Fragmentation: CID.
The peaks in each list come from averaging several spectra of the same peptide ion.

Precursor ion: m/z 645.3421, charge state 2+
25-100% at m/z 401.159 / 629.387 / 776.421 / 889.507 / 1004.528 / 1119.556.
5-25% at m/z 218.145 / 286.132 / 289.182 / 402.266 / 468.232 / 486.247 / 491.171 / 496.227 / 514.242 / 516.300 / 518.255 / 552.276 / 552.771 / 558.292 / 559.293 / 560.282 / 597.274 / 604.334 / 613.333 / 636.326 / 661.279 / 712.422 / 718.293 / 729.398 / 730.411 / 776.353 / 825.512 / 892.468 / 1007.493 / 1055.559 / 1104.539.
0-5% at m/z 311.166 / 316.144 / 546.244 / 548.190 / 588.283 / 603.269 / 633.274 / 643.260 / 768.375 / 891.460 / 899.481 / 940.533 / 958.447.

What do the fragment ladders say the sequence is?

A neutral mass of 1288.670 Da follows from the precursor at m/z 645.3421 with charge 2+.

y series, reading in from the C-terminus, initial value water plus a proton (19.018):
y2 218.145: +199.127 = perhaps A + K (order unknown)
y3 289.182: +71.037 = A
y4 402.266: +113.084 = L/I
y5 516.300: +114.034 = N
y6 629.387: +113.087 = L/I
y7 776.421: +147.034 = M(+15.99)
y8 889.507: +113.086 = L/I
y9 1004.528: +115.021 = D
y10 1119.556: +115.028 = D
The gap from the last y ion to the whole peptide (MH+) is 170.12, which corresponds to perhaps A + V, or G + L/I (order unknown)

b ladder as read from the N-terminus, with a proton (1.007) as the base:
b ion 286.132: +285.125 = perhaps E + R (order unknown)
b ion 401.159: +115.027 = D
b ion 514.242: +113.083 = L/I
b ion 661.279: +147.037 = M(+15.99)

Partial sequence: [gap 170.12]DDLM(ox)LNLA[gap 199.127]. Leu and Ile weigh the same, so both are written L.

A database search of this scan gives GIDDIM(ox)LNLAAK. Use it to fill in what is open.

GI accounts for the 170.12 gap (calc. 170.106).
AK accounts for the 199.127 gap (calc. 199.132).
Peptide mass: 1288.670 Da (calculated).

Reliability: high, 99%
Annotated peaks: y2 218.145, b3 286.132, y3 289.182, b4 401.159, y4 402.266, a5 486.247, int(DDIM(ox)) 491.171, b5-18 496.227, b5 514.242, y5 516.300, y10(2+) 560.282, b6-64 597.274, parent-64(2+) 613.333, y6 629.387, a6 633.274, parent-18(2+) 636.326, b6-18 643.260, b6 661.279, y7-64 712.422, y7 776.421, y8-64 825.512, y8 889.507, y9-64 940.533, y9 1004.528, y10-64 1055.559, y10 1119.556